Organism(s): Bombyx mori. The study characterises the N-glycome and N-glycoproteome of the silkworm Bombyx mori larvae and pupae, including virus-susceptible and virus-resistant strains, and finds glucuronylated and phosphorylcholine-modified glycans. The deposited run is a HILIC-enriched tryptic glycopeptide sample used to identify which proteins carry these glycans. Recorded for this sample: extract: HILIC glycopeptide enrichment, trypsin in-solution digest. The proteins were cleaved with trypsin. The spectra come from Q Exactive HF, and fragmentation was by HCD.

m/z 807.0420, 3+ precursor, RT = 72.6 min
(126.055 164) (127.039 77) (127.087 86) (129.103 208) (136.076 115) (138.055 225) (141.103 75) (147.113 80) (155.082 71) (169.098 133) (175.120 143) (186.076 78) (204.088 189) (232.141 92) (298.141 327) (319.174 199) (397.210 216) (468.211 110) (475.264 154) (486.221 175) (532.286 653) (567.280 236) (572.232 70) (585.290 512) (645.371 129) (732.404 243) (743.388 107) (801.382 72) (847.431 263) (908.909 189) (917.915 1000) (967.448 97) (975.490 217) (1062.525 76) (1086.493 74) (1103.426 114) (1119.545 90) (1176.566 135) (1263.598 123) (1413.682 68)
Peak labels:
175.120,y1
232.141,y2
319.174,y3
475.264,y5
532.286,y6
645.371,y7
732.404,y8
847.431,y9
975.490,y11
1062.525,y12
1119.545,y13
1176.566,y14
1263.598,y15
917.915,y22^2
967.448,y23^2
486.221,b5
585.290,b6
908.909,y22-18^2
468.211,b5-18
567.280,b6-18
127.087,internal PG-28
141.103,internal PA-28
155.082,internal PG
169.098,internal PA
298.141,internal PAE
397.210,internal PAEV
Sequence: TSPAEVPGSGGSESGGSGADSIGGVSGR
Probability: 0.99
Mods: none
Formula: C95H155N31O43
Calculated mass: 2418.0895 Da
Precursor error: +6.1 ppm
Cleavages seen: 15 of 27
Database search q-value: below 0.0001
Observed mass: 2418.104 Da
Order not shown by the fragments: T1-E5, P7-E13, G18-A19, G24-V25